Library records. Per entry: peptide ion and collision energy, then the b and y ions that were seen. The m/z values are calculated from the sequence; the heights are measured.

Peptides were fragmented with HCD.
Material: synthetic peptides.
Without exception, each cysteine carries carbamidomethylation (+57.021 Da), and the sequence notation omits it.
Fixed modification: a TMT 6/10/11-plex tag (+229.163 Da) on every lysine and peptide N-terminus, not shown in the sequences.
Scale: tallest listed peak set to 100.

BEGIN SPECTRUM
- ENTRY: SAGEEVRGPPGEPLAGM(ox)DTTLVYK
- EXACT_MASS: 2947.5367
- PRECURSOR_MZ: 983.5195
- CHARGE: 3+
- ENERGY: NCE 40
mz	height %	label
317.202	29.0	b(1)
376.276	84.0	y(1)
388.239	17.0	b(2)
445.261	12.0	b(3)
479.761	15.0	b(7)^2
508.272	5.0	b(8)^2
539.339	100.0	y(2)
556.799	3.0	b(9)^2
574.303	27.0	b(4)
605.325	3.0	b(10)^2
633.836	8.0	b(11)^2
638.407	50.0	y(3)
698.357	35.0	b(12)^2
703.346	54.0	b(5)
746.883	12.0	b(13)^2
751.492	29.0	y(4)
802.414	24.0	b(6)
803.425	34.0	b(14)^2
838.944	13.0	b(15)^2
852.539	23.0	y(5)
867.455	10.0	b(16)^2
918.984	3.0	y(15)^2
940.972	3.0	b(17)^2
953.587	20.0	y(6)
958.516	13.0	b(7)
1015.537	6.0	b(8)
1266.664	5.0	b(11)
1395.707	12.0	b(12)
END SPECTRUM

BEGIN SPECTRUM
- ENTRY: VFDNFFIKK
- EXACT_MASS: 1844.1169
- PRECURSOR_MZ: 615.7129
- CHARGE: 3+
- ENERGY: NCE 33
mz	height %	label
329.239	31.0	b(1)
367.270	9.0	y(2)^2
376.276	20.0	y(1)
423.812	11.0	y(3)^2
476.307	6.0	b(2)
497.347	12.0	y(4)^2
570.881	12.0	y(5)^2
591.334	56.0	b(3)
627.902	100.0	y(6)^2
685.416	13.0	y(7)^2
705.377	12.0	b(4)
733.534	10.0	y(2)
735.431	15.0	b(8)^2
758.950	57.0	y(8)^2
852.445	11.0	b(5)
993.686	3.0	y(4)
999.514	6.0	b(6)
1112.598	4.0	b(7)
END SPECTRUM

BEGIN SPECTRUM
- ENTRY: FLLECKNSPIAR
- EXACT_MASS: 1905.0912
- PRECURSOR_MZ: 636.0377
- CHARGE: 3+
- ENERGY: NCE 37
mz	height %	label
175.119	100.0	y(1)
246.156	14.0	y(2)
377.239	50.0	b(1)
456.293	21.0	y(4)
490.323	55.0	b(2)
543.325	20.0	y(5)
587.832	47.0	y(8)^2
603.407	31.0	b(3)
625.373	28.0	b(6)^2
652.353	22.0	y(9)^2
657.368	16.0	y(6)
682.394	43.0	b(7)^2
708.895	36.0	y(10)^2
725.910	81.0	b(8)^2
732.449	32.0	b(4)
765.437	58.0	y(11)^2
774.436	12.0	b(9)^2
830.978	40.0	b(10)^2
866.497	55.0	b(11)^2
892.480	5.0	b(5)
1174.656	7.0	y(8)
1303.699	9.0	y(9)
END SPECTRUM

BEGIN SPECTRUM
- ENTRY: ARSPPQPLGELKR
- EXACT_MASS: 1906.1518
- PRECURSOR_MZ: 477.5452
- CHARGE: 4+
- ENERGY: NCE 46
mz	height %	label
175.119	86.8	y(1)
229.158	100.0	b(2)^2
266.692	3.8	y(2)^2
272.674	20.8	b(3)^2
301.207	28.3	b(1)
321.200	28.3	b(4)^2
323.234	22.6	y(3)^2
369.727	43.4	b(5)^2
387.755	1.9	y(4)^2
416.266	15.1	y(5)^2
433.756	94.3	b(6)^2
455.280	3.8	y(10)^3
457.308	13.2	b(2)
472.808	17.0	y(6)^2
482.282	20.8	b(7)^2
521.335	81.2	y(7)^2
532.377	1.9	y(2)
538.824	9.4	b(8)^2
544.340	7.6	b(3)
567.335	17.0	b(9)^2
578.354	5.7	b(12)^3
631.856	11.3	b(10)^2
633.890	18.9	y(9)^2
645.461	5.7	y(3)
682.417	9.4	y(10)^2
688.398	1.9	b(11)^2
725.933	1.9	y(11)^2
738.446	5.7	b(5)
831.525	15.1	y(5)
866.505	26.4	b(6)
944.609	9.4	y(6)
1041.662	28.3	y(7)
1169.720	1.9	y(8)
1266.773	5.7	y(9)
END SPECTRUM

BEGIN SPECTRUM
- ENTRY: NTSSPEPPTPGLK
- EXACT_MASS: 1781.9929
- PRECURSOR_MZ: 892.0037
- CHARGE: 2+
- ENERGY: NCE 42
mz	height %	label
344.213	51.0	b(1)
376.276	53.0	y(1)
445.261	33.0	b(2)
469.797	11.0	y(7)^2
489.360	10.0	y(2)
532.293	41.0	b(3)
546.381	10.0	y(3)
619.325	42.0	b(4)
643.434	100.0	y(4)
716.378	1.0	b(5)
744.482	9.0	y(5)
841.534	12.0	y(6)
845.420	27.0	b(6)
938.587	30.0	y(7)
942.473	3.0	b(7)
1140.573	1.0	b(9)
1164.683	2.0	y(9)
END SPECTRUM

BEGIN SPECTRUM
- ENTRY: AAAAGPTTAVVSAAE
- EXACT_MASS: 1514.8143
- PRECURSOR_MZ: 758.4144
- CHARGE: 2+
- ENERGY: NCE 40
mz	height %	label
148.060	13.3	y(1)
219.098	11.1	y(2)
301.207	6.7	b(1)
372.244	8.9	b(2)
443.282	24.4	b(3)
514.319	46.7	b(4)
571.340	100.0	b(5)
769.441	13.3	b(7)
870.488	11.1	b(8)
941.525	26.7	b(9)
1040.594	8.9	b(10)
END SPECTRUM

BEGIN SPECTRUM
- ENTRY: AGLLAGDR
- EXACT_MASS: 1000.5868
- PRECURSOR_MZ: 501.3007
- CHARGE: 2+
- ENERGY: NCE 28
mz	height %	label
175.119	100.0	y(1)
301.207	13.0	b(1)
347.167	2.0	y(3)
358.229	4.0	b(2)
418.204	5.0	y(4)
471.313	17.0	b(3)
531.289	6.0	y(5)
584.397	24.0	b(4)
655.434	16.0	b(5)
701.394	10.0	y(7)
712.456	6.0	b(6)
827.482	53.0	b(7)
END SPECTRUM

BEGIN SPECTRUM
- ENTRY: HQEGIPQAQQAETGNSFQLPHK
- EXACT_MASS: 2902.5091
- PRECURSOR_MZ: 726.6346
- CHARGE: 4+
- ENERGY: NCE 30
mz	height %	label
305.697	12.5	y(3)^2
341.180	12.5	b(4)^2
376.276	12.5	y(1)
397.722	6.2	b(5)^2
495.288	3.1	b(2)
510.277	12.5	b(7)^2
513.335	6.2	y(2)
543.319	3.1	y(7)^2
545.796	9.4	b(8)^2
600.340	6.2	y(8)^2
609.825	15.6	b(9)^2
610.387	53.1	y(3)
624.330	6.2	b(3)
628.851	9.4	y(9)^2
673.854	12.5	b(10)^2
679.375	21.9	y(10)^2
681.352	18.8	b(4)
704.034	25.0	y(17)^3
709.373	12.5	b(11)^2
723.471	6.2	y(4)
743.896	18.8	y(11)^2
773.894	3.1	b(12)^2
779.415	28.1	y(12)^2
794.436	100.0	b(5)
843.444	12.5	y(13)^2
907.473	6.2	y(14)^2
942.992	9.4	y(15)^2
1019.547	6.2	b(7)
1055.548	6.2	y(17)^2
1090.584	9.4	b(8)
1218.643	3.1	b(9)
END SPECTRUM

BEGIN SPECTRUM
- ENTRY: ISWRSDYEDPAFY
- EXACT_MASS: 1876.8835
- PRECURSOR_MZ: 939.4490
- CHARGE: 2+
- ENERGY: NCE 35
mz	height %	label
182.081	5.0	y(1)
329.150	10.0	y(2)
343.254	8.0	b(1)
430.286	5.0	b(2)
487.766	33.0	b(6)^2
497.239	3.0	y(4)
569.298	3.0	b(7)^2
616.366	3.0	b(3)
633.819	13.0	b(8)^2
691.333	100.0	b(9)^2
739.859	10.0	b(10)^2
775.378	9.0	b(11)^2
848.912	2.0	b(12)^2
974.526	4.0	b(6)
1266.632	1.0	b(8)
1381.659	3.0	b(9)
END SPECTRUM

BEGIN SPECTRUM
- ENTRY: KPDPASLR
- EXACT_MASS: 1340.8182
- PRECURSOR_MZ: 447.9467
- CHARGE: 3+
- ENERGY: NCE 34
mz	height %	label
175.119	11.0	y(1)
272.166	4.0	y(5)^2
294.218	14.0	b(1)^2
400.258	100.0	b(3)^2
484.302	6.0	b(5)^2
527.818	8.0	b(6)^2
543.325	60.0	y(5)
584.361	2.0	b(7)^2
587.428	2.0	b(1)
755.405	5.0	y(7)
END SPECTRUM